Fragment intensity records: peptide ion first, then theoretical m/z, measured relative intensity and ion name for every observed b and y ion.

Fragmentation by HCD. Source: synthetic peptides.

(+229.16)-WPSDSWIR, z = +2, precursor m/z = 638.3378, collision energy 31
175.119	34	y(1)
288.203	3	y(2)
416.250	67	b(1)
430.717	1	y(7)^2
474.282	2	y(3)
561.314	80	y(4)
600.334	2	b(3)
676.341	2	y(5)
715.361	61	b(4)
763.373	3	y(6)
802.393	20	b(5)
860.426	100	y(7)
988.473	26	b(6)
1101.557	13	b(7)

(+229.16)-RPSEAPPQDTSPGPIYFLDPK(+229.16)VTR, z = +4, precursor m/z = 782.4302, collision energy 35
175.119	8	y(1)
276.167	2	y(2)
350.203	10	b(4)^2
375.235	1	y(3)
385.722	10	b(5)^2
386.271	6	b(1)
415.276	100	y(5)^2
434.248	32	b(6)^2
472.790	2	y(6)^2
482.774	8	b(7)^2
526.647	2	y(11)^3
529.332	1	y(7)^2
546.804	11	b(8)^2
578.005	3	y(13)^3
602.866	5	y(8)^2
604.317	40	b(9)^2
654.841	11	b(10)^2
684.398	14	y(9)^2
698.357	17	b(11)^2
699.399	13	b(4)
740.940	3	y(10)^2
770.436	19	b(5)
775.394	12	b(13)^2
786.428	5	y(19)^3
789.466	10	y(11)^2
817.977	11	y(12)^2
823.920	1	b(14)^2
829.546	44	y(5)
866.503	28	y(13)^2
867.489	24	b(6)
880.462	5	b(15)^2
910.019	6	y(14)^2
944.573	5	y(6)
960.543	4	y(15)^2
961.994	3	b(16)^2
1018.057	3	y(16)^2
1035.528	1	b(17)^2
1057.657	5	y(7)
1082.086	1	y(17)^2
1092.600	3	b(8)
1130.612	3	y(18)^2
1149.584	5	b(19)^2
1179.139	1	y(19)^2
1204.725	6	y(8)
1207.627	6	b(9)
1308.675	1	b(10)
1395.707	5	b(11)
1577.925	1	y(11)
1732.000	1	y(13)

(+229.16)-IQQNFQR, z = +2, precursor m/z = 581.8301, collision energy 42
175.119	100	y(1)
303.178	11	y(2)
343.254	40	b(1)
450.246	6	y(3)
471.313	40	b(2)
599.371	38	b(3)
692.347	14	y(5)
713.414	50	b(4)
820.406	26	y(6)
860.483	12	b(5)
988.541	10	b(6)

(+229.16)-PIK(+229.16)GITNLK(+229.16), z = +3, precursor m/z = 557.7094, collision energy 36
376.276	82	y(1)
399.286	45	b(3)^2
427.797	55	b(4)^2
440.307	18	b(2)
484.339	82	b(5)^2
489.360	36	y(2)
534.863	36	b(6)^2
591.884	55	b(7)^2
603.403	45	y(3)
616.411	55	y(7)^2
648.426	36	b(8)^2
672.953	18	y(8)^2
704.450	100	y(4)
817.534	18	y(5)
874.556	55	y(6)

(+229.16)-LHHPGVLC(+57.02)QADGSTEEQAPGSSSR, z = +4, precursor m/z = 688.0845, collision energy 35
175.119	6	y(1)
262.151	2	y(2)
295.648	27	y(6)^2
309.190	3	b(3)^2
331.167	2	y(7)^2
343.254	6	b(1)
349.183	3	y(3)
386.227	5	b(5)^2
435.761	12	b(6)^2
448.247	1	b(10)^3
480.313	18	b(2)
486.589	2	b(11)^3
492.303	13	b(7)^2
493.237	19	y(5)
505.596	1	b(12)^3
572.318	10	b(8)^2
590.289	100	y(6)
617.372	36	b(3)
636.348	18	b(9)^2
661.326	26	y(7)
671.866	15	b(10)^2
729.380	25	b(11)^2
757.890	17	b(12)^2
789.385	14	y(8)
801.406	8	b(13)^2
851.930	3	b(14)^2
870.515	6	b(6)
916.452	9	b(15)^2
918.428	10	y(9)
980.973	5	b(16)^2
983.599	7	b(7)
1045.002	2	b(17)^2
1047.470	4	y(10)
1143.629	2	b(8)
1148.518	1	y(11)
1271.688	1	b(9)

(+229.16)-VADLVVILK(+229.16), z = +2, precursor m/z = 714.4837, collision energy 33
329.239	47	b(1)
376.276	73	y(1)
400.276	22	b(2)
489.360	43	y(2)
515.303	100	b(3)
602.444	43	y(3)
628.387	31	b(4)
701.512	54	y(4)
727.455	54	b(5)
800.581	30	y(5)
826.524	45	b(6)
913.665	56	y(6)
939.608	37	b(7)
1028.692	11	y(7)
1052.692	18	b(8)
1099.729	39	y(8)

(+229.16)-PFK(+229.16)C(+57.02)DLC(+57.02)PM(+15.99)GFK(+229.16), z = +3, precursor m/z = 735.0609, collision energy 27
364.204	1	y(4)^2
376.276	9	y(1)
412.731	42	y(5)^2
416.278	4	b(3)^2
474.291	1	b(2)
492.746	8	y(6)^2
496.294	2	b(4)^2
523.344	4	y(2)
553.807	97	b(5)^2
580.366	14	y(3)
610.349	20	b(6)^2
690.364	100	b(7)^2
727.401	3	y(4)
738.891	2	b(8)^2
812.409	5	b(9)^2
824.454	22	y(5)
840.919	1	b(10)^2
865.446	1	y(10)^2
914.453	2	b(11)^2
984.484	3	y(6)
1097.568	7	y(7)
1106.607	2	b(5)
1219.691	2	b(6)
1379.722	4	b(7)

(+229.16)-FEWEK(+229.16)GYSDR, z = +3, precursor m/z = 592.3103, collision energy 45
175.119	100	y(1)
290.146	6	y(2)
377.178	6	y(3)
377.239	22	b(1)
477.764	5	y(6)^2
506.281	44	b(2)
540.241	5	y(4)
542.285	2	y(7)^2
589.834	5	b(5)^2
597.263	13	y(5)
618.345	7	b(6)^2
635.325	4	y(8)^2
692.361	14	b(3)
699.846	2	y(9)^2
800.906	3	b(9)^2
821.403	15	b(4)
954.521	2	y(6)
1083.563	2	y(7)

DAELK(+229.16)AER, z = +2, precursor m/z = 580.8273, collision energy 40
175.119	100	y(1)
187.071	32	b(2)
304.162	7	y(2)
316.114	35	b(3)
366.732	4	y(4)^2
375.199	8	y(3)
423.274	30	y(5)^2
429.198	6	b(4)
487.795	7	y(6)^2
523.314	97	y(7)^2
732.457	5	y(4)
786.456	20	b(5)
845.541	3	y(5)
857.493	13	b(6)
986.536	27	b(7)

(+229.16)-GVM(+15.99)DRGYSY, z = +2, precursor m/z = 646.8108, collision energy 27
182.081	24	y(1)
269.113	60	y(2)
287.192	11	b(1)
386.260	18	b(2)
402.715	49	b(5)^2
431.226	8	b(6)^2
432.177	5	y(3)
512.758	23	b(7)^2
556.274	39	b(8)^2
645.299	100	y(5)
648.322	62	b(4)
760.326	8	y(6)